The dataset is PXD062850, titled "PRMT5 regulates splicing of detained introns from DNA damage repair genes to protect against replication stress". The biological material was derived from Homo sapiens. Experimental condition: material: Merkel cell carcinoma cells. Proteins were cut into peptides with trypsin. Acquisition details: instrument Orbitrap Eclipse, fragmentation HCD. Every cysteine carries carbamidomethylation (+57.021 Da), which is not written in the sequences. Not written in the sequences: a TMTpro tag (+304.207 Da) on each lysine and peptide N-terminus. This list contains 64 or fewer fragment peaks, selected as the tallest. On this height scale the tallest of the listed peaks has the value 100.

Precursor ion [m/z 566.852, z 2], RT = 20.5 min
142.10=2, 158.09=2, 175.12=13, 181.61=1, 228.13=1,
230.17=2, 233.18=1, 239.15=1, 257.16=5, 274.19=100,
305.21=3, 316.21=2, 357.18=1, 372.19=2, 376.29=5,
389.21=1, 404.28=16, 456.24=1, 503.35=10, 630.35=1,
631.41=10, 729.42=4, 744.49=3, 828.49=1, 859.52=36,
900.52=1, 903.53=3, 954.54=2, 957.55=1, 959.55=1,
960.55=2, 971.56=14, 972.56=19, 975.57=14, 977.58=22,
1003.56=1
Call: VVQLDVR (prob. 99%)
Elemental formula: C44[13C]7H90N12[15N]2O14
Monoisotopic mass: 1131.6936 Da
Matched intensity: 70%
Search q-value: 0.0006
Protein match: Apoptosis-inducing factor 1, mitochondrial (AIFM1, O95831)
Residues: 233-239
Observed mass: 1131.689 Da
Stretches of unproven order: none
Annotation: 274.19: y(2)+; 859.52: b(5)+; 404.28: b(1)+; 175.12: y(1)+; 503.35: b(2)+; 631.41: b(3)+; 257.16: y(2)-NH3+; 376.29: a(1)+; 729.42: y(6)+; 744.49: b(4)+; 305.21: intact tag; 158.09: y(1)-NH3+; 372.19: y(3)-NH3+; 228.13: int. VQ; 456.24: int. VQLD; 389.21: y(3)+; 630.35: y(5)+; 357.18: int. QLD